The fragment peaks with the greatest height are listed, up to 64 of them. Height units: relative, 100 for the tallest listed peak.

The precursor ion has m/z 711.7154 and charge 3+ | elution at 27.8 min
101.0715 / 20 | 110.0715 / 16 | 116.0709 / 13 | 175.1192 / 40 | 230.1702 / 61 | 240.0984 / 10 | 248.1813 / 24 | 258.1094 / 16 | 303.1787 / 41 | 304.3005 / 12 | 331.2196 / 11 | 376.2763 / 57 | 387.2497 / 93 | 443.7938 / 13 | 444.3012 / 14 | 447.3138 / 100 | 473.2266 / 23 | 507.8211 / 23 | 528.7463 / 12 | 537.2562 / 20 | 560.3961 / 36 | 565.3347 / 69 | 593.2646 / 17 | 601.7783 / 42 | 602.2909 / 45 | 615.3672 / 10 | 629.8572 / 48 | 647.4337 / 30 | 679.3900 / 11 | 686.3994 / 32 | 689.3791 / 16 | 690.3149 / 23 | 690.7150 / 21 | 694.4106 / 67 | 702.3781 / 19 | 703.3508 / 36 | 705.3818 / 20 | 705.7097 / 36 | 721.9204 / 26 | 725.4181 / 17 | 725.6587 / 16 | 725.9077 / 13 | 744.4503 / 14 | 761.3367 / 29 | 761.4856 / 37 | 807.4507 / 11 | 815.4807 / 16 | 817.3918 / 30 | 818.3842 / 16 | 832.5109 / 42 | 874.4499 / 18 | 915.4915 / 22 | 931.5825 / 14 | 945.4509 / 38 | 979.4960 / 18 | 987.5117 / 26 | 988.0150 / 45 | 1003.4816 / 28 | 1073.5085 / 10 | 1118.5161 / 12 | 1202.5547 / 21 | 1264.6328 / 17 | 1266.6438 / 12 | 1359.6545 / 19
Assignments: 101.0715 = imm Q | 230.1702 = intact tag | 376.2763 = y1+ | 447.3138 = y2+ | 560.3961 = y3+ | 647.4337 = y4+ | 703.3508 = b4+ | 705.7097 = p-H2O+++ | 744.4503 = y5-NH3+ | 815.4807 = y6-NH3+ | 817.3918 = b5+ | 832.5109 = y6+ | 931.5825 = y7+ | 945.4509 = b6+ | 1073.5085 = b7+ | 1202.5547 = b8+
Top hit: [TMT6plex]-NEETNQQEVANSLAK[TMT6plex] [99%]
Molecular formula: C83[13C]8H151N23[15N]2O33
Theoretical neutral mass: 2132.1115 Da
Share of listed intensity explained: 32%
Taxon: Rattus norvegicus
Neutral mass: 2132.124 Da

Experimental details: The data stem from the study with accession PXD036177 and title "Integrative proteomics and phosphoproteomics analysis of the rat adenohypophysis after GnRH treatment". Sample organism: Rattus norvegicus. Conditions of this sample: material: adenohypophysis; multiplexed conditions: negative control and GnRH (gonadorelin) treated. The protease here was trypsin. Acquisition details: instrument Q Exactive HF, fragmentation HCD.